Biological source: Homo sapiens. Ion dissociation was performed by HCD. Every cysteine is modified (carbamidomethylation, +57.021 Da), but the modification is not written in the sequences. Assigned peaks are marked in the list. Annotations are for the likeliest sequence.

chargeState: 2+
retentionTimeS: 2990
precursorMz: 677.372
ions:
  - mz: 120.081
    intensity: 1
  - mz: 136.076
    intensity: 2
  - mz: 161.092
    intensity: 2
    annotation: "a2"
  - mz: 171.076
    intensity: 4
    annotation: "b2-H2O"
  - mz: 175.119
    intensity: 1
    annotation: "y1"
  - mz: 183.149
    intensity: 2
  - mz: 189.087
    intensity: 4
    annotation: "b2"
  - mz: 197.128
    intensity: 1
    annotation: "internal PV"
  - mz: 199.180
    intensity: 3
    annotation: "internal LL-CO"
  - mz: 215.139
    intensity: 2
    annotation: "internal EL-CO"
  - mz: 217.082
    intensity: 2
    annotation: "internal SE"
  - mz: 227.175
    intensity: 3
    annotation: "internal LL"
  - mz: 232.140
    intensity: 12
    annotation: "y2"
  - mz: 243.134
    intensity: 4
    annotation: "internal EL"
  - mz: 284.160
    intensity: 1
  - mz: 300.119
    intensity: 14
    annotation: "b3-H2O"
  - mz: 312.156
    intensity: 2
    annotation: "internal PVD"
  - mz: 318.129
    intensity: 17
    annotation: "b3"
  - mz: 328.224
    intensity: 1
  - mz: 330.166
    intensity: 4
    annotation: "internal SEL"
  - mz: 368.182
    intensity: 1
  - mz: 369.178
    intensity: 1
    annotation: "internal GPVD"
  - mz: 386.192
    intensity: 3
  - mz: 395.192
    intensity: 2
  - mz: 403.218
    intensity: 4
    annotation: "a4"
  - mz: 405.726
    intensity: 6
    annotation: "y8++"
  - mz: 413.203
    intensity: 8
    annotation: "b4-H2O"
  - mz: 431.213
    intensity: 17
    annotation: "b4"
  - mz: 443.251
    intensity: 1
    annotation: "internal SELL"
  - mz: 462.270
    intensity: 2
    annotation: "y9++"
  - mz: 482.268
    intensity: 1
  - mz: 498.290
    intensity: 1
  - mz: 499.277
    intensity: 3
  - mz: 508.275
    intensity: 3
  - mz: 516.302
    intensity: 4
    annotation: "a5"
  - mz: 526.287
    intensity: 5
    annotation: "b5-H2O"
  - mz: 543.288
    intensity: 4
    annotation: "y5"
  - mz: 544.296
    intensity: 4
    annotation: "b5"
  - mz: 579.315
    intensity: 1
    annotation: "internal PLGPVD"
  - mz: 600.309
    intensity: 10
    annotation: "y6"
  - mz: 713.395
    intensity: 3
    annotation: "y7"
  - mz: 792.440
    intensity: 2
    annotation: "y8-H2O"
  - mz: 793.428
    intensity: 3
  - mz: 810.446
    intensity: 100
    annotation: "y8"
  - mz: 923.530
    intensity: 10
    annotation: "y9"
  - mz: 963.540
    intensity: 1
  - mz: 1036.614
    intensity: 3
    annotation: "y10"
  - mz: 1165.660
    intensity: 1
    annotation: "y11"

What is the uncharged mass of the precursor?
Take the m/z, subtract 1.00728, multiply what remains by 2, and you get 1352.729 Da.

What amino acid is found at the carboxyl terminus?
R (arginine).

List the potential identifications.
1. TSELLPLGPVDGR | confident, 99%

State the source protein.
Pleckstrin homology domain-containing family G member 5 (PLEKHG5, O94827), residues 799 to 811.

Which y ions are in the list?
y1, y2, y5, y6, y7, y8, y9, y10 and y11.